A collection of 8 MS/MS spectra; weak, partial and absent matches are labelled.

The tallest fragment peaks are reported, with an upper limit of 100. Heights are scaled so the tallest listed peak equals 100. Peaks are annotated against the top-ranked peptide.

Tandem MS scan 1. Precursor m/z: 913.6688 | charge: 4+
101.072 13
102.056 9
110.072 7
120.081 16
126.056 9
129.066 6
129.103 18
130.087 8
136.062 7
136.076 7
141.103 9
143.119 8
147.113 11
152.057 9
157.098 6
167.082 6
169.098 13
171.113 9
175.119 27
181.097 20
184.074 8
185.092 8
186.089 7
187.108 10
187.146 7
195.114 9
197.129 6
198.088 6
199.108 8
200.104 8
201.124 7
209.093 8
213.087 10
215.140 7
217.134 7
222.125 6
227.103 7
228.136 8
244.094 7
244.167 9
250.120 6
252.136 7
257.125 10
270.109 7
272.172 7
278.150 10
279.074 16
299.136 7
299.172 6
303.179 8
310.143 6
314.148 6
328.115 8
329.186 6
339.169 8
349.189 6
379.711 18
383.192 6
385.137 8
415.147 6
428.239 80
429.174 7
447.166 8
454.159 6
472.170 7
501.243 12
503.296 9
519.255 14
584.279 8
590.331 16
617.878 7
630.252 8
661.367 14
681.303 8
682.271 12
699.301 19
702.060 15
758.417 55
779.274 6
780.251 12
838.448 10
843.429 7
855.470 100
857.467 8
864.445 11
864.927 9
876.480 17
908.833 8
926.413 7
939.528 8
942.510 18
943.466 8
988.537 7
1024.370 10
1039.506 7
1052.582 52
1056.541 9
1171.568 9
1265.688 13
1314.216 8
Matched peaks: y_1 175.119, y_2 303.179, y_4 503.296, y_5 590.331, y_6 661.367, y_7 758.417, y_7 2+ 379.711, y_8 855.470, y_8 2+ 428.239, y_9 942.510, y_10 1056.541, y_11 1171.568, b_4 501.243, y_8-NH3 838.448, y_10-NH3 1039.506, b_5-H3PO4 584.279, b_6-H3PO4 699.301, b_6-H2O 779.274, b_6-NH3 780.251, b_8-NH3 1024.370, a_1 101.072, int(GA) 129.066, int(PA-CO) 141.103, int(LG-CO) 143.119, int(SP-CO) 157.098, int(SP-H2O) 167.082, int(PA) 169.098, int(LG) 171.113, int(SP) 185.092, int(GGA) 186.089, int(LT-CO) 187.146, int(PP) 195.114, int(LT-H2O) 197.129, int(AQ) 200.104, int(SL) 201.124, int(DP) 213.087, int(LT) 215.140, int(LGG) 228.136, int(QD) 244.094, int(GAQ) 257.125, int(GPD) 270.109, int(NSP) 299.136, int(LGGA) 299.172, int(GGAQ) 314.148, int(PDD) 328.115, int(GPDD) 385.137, int(PDDS) 415.147, int(AQDN) 429.174, Imm-F 120.081
Candidate: QRTDT(ph)DPFGPDDSLTGSAILGGAQDNSPPASSLQR, moderate; QRT(ph)DTDPFGPDDSLTGSAILGGAQDNSPPASSLQR, very weak
Source protein: GYF domain-containing protein (NCU09657, Q7S266)
Neutral mass: 3650.646 Da

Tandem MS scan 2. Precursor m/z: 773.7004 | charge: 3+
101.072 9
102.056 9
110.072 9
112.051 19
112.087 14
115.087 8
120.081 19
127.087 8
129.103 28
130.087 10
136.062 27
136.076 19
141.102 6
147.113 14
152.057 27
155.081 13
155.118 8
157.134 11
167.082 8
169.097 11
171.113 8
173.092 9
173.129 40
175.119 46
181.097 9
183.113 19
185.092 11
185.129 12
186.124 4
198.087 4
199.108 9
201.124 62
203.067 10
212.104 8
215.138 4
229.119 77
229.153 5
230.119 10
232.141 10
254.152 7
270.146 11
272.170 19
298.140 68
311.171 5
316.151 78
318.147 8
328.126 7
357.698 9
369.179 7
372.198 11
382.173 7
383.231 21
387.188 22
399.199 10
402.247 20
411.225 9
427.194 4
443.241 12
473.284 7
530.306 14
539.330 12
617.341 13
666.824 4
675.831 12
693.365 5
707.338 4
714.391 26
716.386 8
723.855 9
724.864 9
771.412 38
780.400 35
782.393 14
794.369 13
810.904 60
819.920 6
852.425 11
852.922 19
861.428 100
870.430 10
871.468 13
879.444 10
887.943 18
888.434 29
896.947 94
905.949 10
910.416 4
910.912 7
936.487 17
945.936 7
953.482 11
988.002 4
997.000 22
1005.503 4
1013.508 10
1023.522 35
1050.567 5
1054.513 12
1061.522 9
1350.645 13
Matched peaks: y_1 175.119, y_2 232.141, y_4 402.247, y_5 473.284, y_6 530.306, y_7 617.341, y_8 714.391, y_8 2+ 357.698, y_9 771.412, y_12 1013.508, y_20 2+ 910.416, y_21 2+ 945.936, b_2 229.119, b_3 316.151, b_9 871.468, y_16-H3PO4 1350.645, y_16-H3PO4 2+ 675.831, y_18-H3PO4 2+ 782.393, y_19-H3PO4 2+ 810.904, y_20-H3PO4 2+ 861.428, y_21-H3PO4 2+ 896.947, y_22-H3PO4 2+ 953.482, y_23-H3PO4 2+ 997.000, y_24-H3PO4 2+ 1054.513, b_3-H2O 298.140, b_4-H2O 411.225, a_2 201.124, int(PG-CO) 127.087, int(PG) 155.081, int(LA-CO) 157.134, int(PS-H2O) 167.082, int(GI) 171.113, int(AT) 173.092, int(PS) 185.092, int(LA) 185.129, int(DS) 203.067, int(TGGR) 372.198, int(DSLA) 387.188, Imm-Q 101.072, Imm-R-NH3 112.087, y_20 2+ M+1 910.912
Candidate: LDSLATGGRPGS(ph)NGGQGPSGAGIGR, very strong
Source protein: Chitin synthase regulator 3 (NCU02351, V5IML5)
Neutral mass: 2318.079 Da
Order not fixed by the main ion series: L1-D2, T6-R9, P10-N13, G14-Q16, G22-I23

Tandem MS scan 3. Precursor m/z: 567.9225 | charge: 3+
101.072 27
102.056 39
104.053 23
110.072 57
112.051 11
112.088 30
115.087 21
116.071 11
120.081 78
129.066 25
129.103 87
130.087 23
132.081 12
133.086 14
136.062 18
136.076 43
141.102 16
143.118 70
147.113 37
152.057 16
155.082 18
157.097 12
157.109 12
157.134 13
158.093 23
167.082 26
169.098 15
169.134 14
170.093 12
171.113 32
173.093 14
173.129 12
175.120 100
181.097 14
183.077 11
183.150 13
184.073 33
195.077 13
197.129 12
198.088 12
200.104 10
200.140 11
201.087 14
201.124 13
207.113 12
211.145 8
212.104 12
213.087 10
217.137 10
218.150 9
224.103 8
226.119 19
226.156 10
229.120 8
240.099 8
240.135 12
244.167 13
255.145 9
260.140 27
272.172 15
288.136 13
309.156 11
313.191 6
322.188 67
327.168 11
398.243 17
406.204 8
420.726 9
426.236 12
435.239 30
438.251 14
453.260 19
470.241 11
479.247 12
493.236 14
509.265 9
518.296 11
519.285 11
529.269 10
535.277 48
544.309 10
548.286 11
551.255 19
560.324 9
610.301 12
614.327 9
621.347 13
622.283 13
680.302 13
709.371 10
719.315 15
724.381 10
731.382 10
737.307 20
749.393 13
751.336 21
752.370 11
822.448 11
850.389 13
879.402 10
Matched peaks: y_1 175.120, y_2 322.188, y_4 551.255, y_5 680.302, y_6 751.336, y_7 879.402, b_2 171.113, y_1-H2O 157.109, y_1-NH3 158.093, b_3-H2O 240.135, a_2 143.118, Imm-Q 101.072, Imm-E 102.056, Imm-R-NH3 112.088, Imm-F 120.081
Candidate: AVSGIS(ph)VEQAENDFR, moderate; AVS(ph)GISVEQAENDFR, very weak
Source protein: ATP-binding cassette transporter (NCU10009, Q7S0J7)
Neutral mass: 1700.746 Da

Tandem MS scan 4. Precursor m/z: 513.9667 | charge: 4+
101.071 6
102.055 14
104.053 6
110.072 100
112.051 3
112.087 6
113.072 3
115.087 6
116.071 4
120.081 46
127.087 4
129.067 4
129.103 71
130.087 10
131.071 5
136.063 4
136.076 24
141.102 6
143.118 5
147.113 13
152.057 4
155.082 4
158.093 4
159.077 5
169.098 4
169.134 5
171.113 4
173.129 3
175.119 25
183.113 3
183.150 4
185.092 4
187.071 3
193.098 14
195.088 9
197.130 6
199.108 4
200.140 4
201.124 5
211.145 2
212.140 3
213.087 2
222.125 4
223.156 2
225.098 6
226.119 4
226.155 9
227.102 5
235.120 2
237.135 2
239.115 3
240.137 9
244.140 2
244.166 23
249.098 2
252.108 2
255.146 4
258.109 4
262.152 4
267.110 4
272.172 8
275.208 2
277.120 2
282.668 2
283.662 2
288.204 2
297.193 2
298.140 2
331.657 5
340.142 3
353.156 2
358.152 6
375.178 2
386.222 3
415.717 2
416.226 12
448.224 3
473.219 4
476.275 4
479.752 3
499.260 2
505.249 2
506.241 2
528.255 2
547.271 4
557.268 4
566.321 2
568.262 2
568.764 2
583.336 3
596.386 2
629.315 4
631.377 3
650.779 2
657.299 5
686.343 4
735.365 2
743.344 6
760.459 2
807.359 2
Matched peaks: y_1 147.113, y_2 244.166, y_4 448.224, y_5 505.249, y_9 807.359, b_2 200.140, y_1-H2O 129.103, y_1-NH3 130.087, y_2-H2O 226.155, b_2-NH3 183.113, b_11-H3PO4 2+ 506.241, int(GGH) 252.108, Imm-M 104.053, Imm-H 110.072
Candidate: KASVSHSS(ph)MGGHGGGMGGM(ox)PK, very weak; KASVSHS(ph)SMGGHGGGMGGM(ox)PK, very weak; KAS(ph)VSHSSMGGHGGGMGGM(ox)PK, very weak; KASVS(ph)HSSMGGHGGGMGGM(ox)PK, very weak
Source protein: Bromodomain protein-3 (bdp-3, V5IPQ4)
Neutral mass: 2051.838 Da

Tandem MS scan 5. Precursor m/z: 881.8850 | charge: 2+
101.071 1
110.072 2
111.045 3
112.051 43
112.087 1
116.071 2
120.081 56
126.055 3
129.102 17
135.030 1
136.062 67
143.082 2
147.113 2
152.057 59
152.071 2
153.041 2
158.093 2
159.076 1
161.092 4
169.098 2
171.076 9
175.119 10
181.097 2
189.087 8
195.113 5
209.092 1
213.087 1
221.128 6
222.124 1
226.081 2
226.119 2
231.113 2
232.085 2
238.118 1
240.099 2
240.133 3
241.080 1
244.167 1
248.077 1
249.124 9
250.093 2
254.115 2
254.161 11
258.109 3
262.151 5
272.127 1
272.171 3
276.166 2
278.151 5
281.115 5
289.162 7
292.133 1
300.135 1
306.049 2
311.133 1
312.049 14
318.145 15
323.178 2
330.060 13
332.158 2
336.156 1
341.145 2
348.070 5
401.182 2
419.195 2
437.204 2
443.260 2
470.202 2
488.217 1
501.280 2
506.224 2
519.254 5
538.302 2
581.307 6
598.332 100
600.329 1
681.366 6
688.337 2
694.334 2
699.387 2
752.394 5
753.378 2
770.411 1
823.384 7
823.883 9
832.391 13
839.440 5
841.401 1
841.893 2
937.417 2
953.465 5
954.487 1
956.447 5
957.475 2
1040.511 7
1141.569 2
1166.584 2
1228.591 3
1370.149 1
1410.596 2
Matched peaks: y_1 175.119, y_2 276.166, y_4 501.280, y_5 598.332, y_6 699.387, y_7 770.411, y_8 937.417, b_2 189.087, b_3 336.156, b_4 437.204, y_1-NH3 158.093, y_5-NH3 581.307, y_6-H2O 681.366, y_8-H3PO4 839.440, y_10-H3PO4 1040.511, y_11-H3PO4 1141.569, y_12-H3PO4 1228.591, y_13-NH3 1410.596, b_2-H2O 171.076, b_3-H2O 318.145, b_4-H2O 419.195, b_5-H2O 506.224, a_2 161.092, Imm-Q 101.071, Imm-R-NH3 112.087, Imm-F 120.081
Candidate: STFTSTSNS(ph)ATPPQTR, moderate; STFTSTSNSAT(ph)PPQTR, very weak
Source protein: Uncharacterized protein (NCU06420, Q7RYZ5)
Neutral mass: 1761.755 Da

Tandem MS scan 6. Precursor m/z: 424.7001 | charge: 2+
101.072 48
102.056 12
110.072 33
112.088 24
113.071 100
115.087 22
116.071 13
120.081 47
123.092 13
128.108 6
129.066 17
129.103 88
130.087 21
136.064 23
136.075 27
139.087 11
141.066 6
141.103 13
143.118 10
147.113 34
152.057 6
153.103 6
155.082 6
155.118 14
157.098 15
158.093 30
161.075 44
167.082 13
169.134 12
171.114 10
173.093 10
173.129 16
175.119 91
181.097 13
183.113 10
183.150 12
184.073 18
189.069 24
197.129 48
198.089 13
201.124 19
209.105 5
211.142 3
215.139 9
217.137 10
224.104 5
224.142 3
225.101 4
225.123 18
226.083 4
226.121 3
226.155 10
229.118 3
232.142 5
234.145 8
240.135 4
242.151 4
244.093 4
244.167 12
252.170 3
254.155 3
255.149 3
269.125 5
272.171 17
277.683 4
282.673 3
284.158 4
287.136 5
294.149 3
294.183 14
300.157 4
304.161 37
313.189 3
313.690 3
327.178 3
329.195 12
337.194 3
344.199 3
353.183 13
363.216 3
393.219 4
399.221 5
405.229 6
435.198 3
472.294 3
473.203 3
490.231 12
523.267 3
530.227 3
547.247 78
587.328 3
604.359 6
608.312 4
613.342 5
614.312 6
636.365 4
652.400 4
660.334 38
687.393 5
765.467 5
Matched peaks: y_1 175.119, y_2 304.161, y_4 490.231, y_5 547.247, y_6 660.334, b_2 189.069, y_1-NH3 158.093, y_2-NH3 287.136, y_4-NH3 473.203, y_5-NH3 530.227, a_2 161.075, int(GGE-H2O) 226.083, int(GGE) 244.093, Imm-E 102.056, Imm-R-NH3 112.088
Candidate: GMLGGEER, very strong
Source protein: Plectin/eS10 N-terminal domain-containing protein (NCU06743, F5HE85)
Neutral mass: 847.386 Da
Order not fixed by the main ion series: G1-M2, G5-E6

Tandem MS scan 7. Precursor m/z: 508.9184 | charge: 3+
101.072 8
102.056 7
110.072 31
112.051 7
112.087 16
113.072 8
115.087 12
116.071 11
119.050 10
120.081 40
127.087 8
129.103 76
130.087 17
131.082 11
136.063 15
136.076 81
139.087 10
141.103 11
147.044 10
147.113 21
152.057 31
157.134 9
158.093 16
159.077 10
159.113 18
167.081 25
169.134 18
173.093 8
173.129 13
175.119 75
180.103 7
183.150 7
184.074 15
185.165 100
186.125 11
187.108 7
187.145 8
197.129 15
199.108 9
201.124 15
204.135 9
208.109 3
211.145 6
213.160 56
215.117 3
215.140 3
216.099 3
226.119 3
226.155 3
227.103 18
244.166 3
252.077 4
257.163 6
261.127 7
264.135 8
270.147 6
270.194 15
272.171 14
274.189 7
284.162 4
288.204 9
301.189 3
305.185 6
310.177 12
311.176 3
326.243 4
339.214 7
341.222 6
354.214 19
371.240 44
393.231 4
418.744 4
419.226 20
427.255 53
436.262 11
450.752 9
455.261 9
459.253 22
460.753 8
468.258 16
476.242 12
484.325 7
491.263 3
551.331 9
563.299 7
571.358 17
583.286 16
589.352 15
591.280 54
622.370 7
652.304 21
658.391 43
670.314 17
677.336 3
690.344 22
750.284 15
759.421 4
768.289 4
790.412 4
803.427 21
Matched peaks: y_1 175.119, y_2 274.189, y_3 371.240, y_3 2+ 186.125, y_4 484.325, y_5 571.358, y_6 658.391, b_2 270.194, b_6 768.289, y_1-NH3 158.093, y_2-NH3 257.163, y_3-NH3 354.214, b_2-NH3 2+ 127.087, b_3-H3PO4 339.214, b_4-H3PO4 468.258, b_5-H3PO4 583.286, b_6-H3PO4 670.314, b_6-H2O 750.284, Imm-E 102.056, Imm-R-NH3 112.087
Candidate: RLS(ph)EDSVSSLPVR, very strong
Source protein: PH domain-containing protein (NCU02750, Q7SGA0)
Neutral mass: 1523.733 Da
Order not fixed by the main ion series: R1-L2, S3-S6

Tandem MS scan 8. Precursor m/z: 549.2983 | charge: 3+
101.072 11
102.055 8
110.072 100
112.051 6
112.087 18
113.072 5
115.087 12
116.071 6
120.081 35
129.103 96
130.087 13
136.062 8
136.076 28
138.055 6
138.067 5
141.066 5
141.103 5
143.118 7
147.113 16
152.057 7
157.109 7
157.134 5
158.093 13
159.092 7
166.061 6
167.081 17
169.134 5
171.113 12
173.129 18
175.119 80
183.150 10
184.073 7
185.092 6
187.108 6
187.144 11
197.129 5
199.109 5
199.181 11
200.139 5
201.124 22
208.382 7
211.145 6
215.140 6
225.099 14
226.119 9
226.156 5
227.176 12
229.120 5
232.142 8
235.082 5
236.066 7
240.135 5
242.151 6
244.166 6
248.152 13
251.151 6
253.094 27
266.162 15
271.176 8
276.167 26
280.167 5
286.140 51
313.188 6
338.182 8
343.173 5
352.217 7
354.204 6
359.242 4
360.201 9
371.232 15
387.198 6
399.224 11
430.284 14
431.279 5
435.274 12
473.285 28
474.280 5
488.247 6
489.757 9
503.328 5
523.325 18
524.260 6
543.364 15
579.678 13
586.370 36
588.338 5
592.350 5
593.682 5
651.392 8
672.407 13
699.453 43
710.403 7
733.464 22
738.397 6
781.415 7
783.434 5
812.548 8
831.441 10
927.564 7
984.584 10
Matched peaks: y_1 175.119, y_3 359.242, y_4 430.284, y_5 543.364, y_6 672.407, y_1-H2O 157.109, y_1-NH3 158.093, y_2-NH3 271.176, y_7-NH3 783.434, b_2-NH3 199.109, b_6-H3PO4 651.392, Imm-Q 101.072, Imm-E 102.055, Imm-R-NH3 112.087
Candidate: KSRPLS(ph)PQEIAALR, strong
Source protein: Homeobox domain-containing protein (NCU03266, Q7SEG2)
Neutral mass: 1644.873 Da
Order not fixed by the main ion series: K1-Q8, A12-L13

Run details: The sample analysed here came from Neurospora crassa. Protease: trypsin. For these measurements the instrument was Q Exactive.